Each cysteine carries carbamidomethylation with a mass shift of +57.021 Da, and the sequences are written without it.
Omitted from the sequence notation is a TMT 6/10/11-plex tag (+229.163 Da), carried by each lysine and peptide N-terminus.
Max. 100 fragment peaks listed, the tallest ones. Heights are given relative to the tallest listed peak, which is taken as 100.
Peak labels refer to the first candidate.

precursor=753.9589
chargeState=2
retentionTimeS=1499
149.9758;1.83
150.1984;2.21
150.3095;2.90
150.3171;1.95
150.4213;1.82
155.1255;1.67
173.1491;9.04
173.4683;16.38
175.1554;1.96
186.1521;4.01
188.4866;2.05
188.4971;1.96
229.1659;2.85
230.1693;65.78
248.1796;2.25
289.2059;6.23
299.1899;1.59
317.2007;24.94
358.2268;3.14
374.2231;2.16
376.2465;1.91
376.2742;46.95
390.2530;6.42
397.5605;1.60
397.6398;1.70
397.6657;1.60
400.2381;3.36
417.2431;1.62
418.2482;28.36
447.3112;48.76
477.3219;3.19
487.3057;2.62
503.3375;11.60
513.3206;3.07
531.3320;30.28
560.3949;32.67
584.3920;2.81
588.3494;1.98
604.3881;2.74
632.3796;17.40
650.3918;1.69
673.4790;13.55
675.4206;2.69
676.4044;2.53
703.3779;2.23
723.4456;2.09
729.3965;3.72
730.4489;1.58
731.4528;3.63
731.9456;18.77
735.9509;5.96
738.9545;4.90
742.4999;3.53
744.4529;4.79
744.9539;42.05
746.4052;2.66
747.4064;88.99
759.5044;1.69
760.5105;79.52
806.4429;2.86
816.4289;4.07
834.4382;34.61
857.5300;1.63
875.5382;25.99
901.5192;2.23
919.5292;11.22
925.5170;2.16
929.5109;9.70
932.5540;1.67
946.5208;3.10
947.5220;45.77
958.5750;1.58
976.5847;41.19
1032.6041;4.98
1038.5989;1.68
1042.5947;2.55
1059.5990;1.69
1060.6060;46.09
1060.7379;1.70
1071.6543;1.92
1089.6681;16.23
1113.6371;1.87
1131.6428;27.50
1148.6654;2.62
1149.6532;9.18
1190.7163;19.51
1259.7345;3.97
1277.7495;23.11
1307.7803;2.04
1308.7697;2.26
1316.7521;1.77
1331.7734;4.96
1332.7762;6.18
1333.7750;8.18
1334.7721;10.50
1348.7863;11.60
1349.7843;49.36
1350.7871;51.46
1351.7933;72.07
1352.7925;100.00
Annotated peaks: 376.27 = y1; 447.31 = y2; 560.39 = y3; 673.48 = y4; 760.51 = y5; 875.54 = y6; 976.58 = y7; 1089.67 = y8; 1190.72 = y9; 317.20 = b1; 418.25 = b2; 531.33 = b3; 632.38 = b4; 747.41 = b5; 834.44 = b6; 947.52 = b7; 1060.61 = b8; 1131.64 = b9; 742.50 = y5-H2O; 857.53 = y6-H2O; 958.58 = y7-H2O; 1071.65 = y8-H2O; 400.24 = b2-H2O; 513.32 = b3-H2O; 729.40 = b5-H2O; 816.43 = b6-H2O; 929.51 = b7-H2O; 1042.59 = b8-H2O; 1113.64 = b9-H2O; 289.21 = a1; 390.25 = a2; 503.34 = a3; 604.39 = a4; 806.44 = a6; 919.53 = a7; 1032.60 = a8; 744.95 = parent-H2O++; 230.17 = whole tag
Assignment: STLTDSLLAK
Probability: 0.99
Modifications: only the fixed ones; Calculated mass: 1505.9071 Da; Precursor mass error: -2.5 ppm; Intensity explained: 63%; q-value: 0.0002; Organism: Chaetomium thermophilum; Measured neutral mass: 1505.903 Da; Order not fixed by the main ion series: none

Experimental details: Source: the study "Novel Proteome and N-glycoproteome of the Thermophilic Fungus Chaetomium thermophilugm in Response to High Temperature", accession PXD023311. Sample species: Thermochaetoides thermophila. Protease for the digest: trypsin. Precursors were fragmented using HCD; instrument: Q Exactive Plus.